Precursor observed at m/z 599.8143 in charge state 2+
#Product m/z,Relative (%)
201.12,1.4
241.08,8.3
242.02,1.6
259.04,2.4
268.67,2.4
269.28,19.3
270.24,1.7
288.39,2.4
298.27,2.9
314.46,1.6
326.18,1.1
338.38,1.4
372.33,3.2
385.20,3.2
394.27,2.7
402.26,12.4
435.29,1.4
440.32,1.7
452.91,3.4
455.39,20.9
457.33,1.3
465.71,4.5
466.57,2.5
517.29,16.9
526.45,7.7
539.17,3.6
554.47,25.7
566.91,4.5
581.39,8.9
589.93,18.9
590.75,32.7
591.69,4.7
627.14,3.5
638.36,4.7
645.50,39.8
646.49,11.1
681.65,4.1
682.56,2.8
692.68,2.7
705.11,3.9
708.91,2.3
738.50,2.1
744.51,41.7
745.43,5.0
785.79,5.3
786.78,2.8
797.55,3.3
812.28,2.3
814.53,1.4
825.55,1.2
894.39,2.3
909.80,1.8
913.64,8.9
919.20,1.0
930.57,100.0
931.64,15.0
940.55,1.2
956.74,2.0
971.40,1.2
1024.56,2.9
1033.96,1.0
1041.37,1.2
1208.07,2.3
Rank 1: [+26.0157]-LEWVQDNIR
Estimated probability: 0.85
Monoisotopic mass: 1197.6142 Da | Cleavages seen: 7 of 8 | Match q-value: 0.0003 | Protein's organism: Homo sapiens | Residues whose order the peaks leave open: L1-E2
Fragment annotation: 288.39 is y2 +IR, 402.26 is y3 +N, 517.29 is y4 +D, 645.50 is y5 +Q, 744.51 is y6 +V, 930.57 is y7 +W, 269.28 is b2 +[+26.0157]-LE, 455.39 is b3 +W, 554.47 is b4 +V, 797.55 is b6 +QD, 1024.56 is b8 +NI, 385.20 is y3-NH3, 913.64 is y7-NH3, 894.39 is b7-NH3, 241.08 is a2, 526.45 is a4, 590.75 is precursor-H2O 2+, 646.49 is y5 isotope, 745.43 is y6 isotope, 931.64 is y7 isotope

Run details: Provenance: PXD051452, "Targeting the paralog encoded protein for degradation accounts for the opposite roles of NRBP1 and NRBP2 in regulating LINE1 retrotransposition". Organism of origin: Homo sapiens. The sample: strain: MCF-7; material: cells; extract: immunoprecipitate, in-gel trypsin digest. Proteolytic enzyme: trypsin. MS2 resolution: low (0.5 m/z tolerance).